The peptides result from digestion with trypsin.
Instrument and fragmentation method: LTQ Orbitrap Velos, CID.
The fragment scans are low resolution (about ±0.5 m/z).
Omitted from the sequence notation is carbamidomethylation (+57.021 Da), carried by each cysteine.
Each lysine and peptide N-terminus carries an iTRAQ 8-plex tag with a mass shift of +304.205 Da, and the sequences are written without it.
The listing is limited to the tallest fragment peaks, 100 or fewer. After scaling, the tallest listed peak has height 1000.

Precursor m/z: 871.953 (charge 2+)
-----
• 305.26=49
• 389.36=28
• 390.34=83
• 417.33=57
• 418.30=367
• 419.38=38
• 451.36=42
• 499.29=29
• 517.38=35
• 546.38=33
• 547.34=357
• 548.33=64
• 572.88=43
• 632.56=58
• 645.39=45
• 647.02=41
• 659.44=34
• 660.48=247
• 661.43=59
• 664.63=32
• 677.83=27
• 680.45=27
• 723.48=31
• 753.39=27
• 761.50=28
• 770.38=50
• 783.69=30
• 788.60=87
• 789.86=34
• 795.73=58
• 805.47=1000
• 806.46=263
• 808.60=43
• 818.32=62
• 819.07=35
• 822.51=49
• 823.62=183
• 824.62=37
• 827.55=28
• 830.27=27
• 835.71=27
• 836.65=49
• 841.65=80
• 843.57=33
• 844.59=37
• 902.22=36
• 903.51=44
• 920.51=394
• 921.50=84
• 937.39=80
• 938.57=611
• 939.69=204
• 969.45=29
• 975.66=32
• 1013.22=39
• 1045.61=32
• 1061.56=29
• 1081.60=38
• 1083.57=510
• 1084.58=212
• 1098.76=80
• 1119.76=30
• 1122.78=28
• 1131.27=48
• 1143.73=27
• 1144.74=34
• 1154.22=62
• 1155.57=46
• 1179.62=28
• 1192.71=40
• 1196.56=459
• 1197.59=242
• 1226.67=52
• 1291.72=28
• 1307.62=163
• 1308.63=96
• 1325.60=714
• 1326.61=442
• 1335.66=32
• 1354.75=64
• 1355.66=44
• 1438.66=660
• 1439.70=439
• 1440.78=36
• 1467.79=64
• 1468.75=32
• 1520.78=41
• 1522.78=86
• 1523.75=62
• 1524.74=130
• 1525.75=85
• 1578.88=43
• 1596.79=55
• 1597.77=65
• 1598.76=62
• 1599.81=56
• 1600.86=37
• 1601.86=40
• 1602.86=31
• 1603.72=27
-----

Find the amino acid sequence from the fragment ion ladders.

Precursor neutral mass is 1741.891 Da (m/z 871.953, charge state 2+).

From the C-terminus, the y series, with water plus one proton (19.018) as its origin:
y 389.36: +370.34 = a stretch of undetermined residues
y 517.38: +128.02 = Q
y 645.39: +128.01 = Q
y 805.47: +160.08 = C(+57.02)
y 920.51: +115.04 = D
y 1083.57: +163.06 = Y
y 1196.56: +112.99 = L/I
y 1325.60: +129.04 = E
Subtract the last y ion from the whole peptide (MH+): 417.30 = L/I with the terminal +304.21

Here is the b series, read from the N-terminus and starting from a proton (1.007):
b1 418.30: +417.29 = L/I with the terminal +304.21
b2 547.34: +129.04 = E
b3 660.48: +113.14 = L/I
b4 823.62: +163.14 = Y
b5 938.57: +114.95 = D
b6 1098.76: +160.19 = C(+57.02)
b7 1226.67: +127.91 = Q
b8 1354.75: +128.08 = Q
b9 1467.79: +113.04 = L/I
From the end of the b ladder to the whole peptide (MH+, less water): 257.10 = a gap (could be A + W, or C(+57.02) + P, or E + Q, or R + T, in either order)

So far the sequence reads LELYDCQQL[257.10], with masses in place of the unread parts. Each L may be isoleucine.

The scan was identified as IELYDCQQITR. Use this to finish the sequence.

TR accounts for the 257.10 gap (calc. 257.149).
Peptide mass: 1741.898 Da (calculated).

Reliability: 0.99
Fragment ions:
389.36: y3
517.38: y4
645.39: y5
805.47: y6
920.51: y7
1083.57: y8
1196.56: y9
1325.60: y10
418.30: b1
547.34: b2
660.48: b3
823.62: b4
938.57: b5
1098.76: b6
1226.67: b7
1354.75: b8
1467.79: b9
499.29: y4-H2O
903.51: y7-NH3
1179.62: y9-NH3
1307.62: y10-H2O
390.34: a1
632.56: a3
419.38: b1 iso1
548.33: b2 iso1
661.43: b3 iso1
806.46: y6 iso1
824.62: b4 iso1
921.50: y7 iso1
939.69: b5 iso1
1084.58: y8 iso1
1197.59: y9 iso1
1326.61: y10 iso1
1355.66: b8 iso1
1468.75: b9 iso1